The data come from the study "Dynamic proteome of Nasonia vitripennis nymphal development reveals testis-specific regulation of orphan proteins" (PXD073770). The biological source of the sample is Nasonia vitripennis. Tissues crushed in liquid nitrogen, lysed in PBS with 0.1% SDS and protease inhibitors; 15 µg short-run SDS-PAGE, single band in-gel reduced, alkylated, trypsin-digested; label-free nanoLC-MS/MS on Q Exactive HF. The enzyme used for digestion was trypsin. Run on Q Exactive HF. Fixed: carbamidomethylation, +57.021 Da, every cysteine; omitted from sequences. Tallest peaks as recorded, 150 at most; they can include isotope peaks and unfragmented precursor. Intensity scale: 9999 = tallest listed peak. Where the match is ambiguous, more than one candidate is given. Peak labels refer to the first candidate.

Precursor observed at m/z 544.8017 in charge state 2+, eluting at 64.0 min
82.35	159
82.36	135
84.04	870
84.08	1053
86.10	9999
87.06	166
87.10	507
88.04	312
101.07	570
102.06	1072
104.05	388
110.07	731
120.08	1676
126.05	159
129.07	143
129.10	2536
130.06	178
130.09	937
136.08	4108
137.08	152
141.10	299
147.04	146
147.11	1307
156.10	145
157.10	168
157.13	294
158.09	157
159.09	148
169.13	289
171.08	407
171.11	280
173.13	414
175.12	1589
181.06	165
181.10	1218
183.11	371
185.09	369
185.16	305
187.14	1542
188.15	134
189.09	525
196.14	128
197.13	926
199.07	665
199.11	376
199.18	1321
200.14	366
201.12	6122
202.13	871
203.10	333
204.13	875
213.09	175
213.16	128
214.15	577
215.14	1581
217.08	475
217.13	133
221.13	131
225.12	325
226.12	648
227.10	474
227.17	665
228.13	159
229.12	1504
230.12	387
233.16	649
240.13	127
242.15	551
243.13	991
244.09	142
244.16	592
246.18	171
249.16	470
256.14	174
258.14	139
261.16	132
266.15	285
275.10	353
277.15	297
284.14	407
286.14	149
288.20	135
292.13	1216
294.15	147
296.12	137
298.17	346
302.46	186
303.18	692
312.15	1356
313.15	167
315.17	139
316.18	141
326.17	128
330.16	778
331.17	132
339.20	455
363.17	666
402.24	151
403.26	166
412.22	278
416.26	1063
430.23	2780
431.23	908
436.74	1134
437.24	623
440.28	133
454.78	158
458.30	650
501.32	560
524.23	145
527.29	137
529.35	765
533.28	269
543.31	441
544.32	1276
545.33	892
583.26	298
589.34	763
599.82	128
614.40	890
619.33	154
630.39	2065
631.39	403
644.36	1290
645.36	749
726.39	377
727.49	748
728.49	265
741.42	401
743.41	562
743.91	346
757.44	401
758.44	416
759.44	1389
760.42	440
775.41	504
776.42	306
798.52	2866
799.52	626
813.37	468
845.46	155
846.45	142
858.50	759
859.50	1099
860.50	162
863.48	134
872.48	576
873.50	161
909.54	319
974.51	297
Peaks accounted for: y1 +R (175.12); y2 +Q (303.18); y3 +L (416.26); y4 +L (529.35); y5 +T (630.39); y6 +E (759.44); b2 +ES (217.08); b3 +L (330.16); y1-17 (158.09); y2-17 (286.14); y6-18 (741.42); b2-18 (199.07); b3-18 (312.15); a1 (102.06); a2 (189.09); Imm-E-18 (84.04); Imm-L/I (86.10); Imm-Q (101.07); Imm-L/I M+1 (87.10); b3-18 M+1 (313.15); b3 M+1 (331.17)
Top candidate: ESLETLLQR (almost certain, 99%)
Modifications: none | Precursor mass error: +1.4 ppm | Explained intensity: 25% | Bonds covered: 7 of 8 | From protein: Pre-mRNA-processing factor 6 (100120585, A0A7M7LM31) | Protein positions: 580-588 | Species: Nasonia vitripennis
Probable co-eluting peptide: DITLTLPEGK [z=2] - y1 (147.11); y2 (204.13); b2 (229.12); y4 (430.23); y5 (543.31); y6 (644.36); y8 (858.50)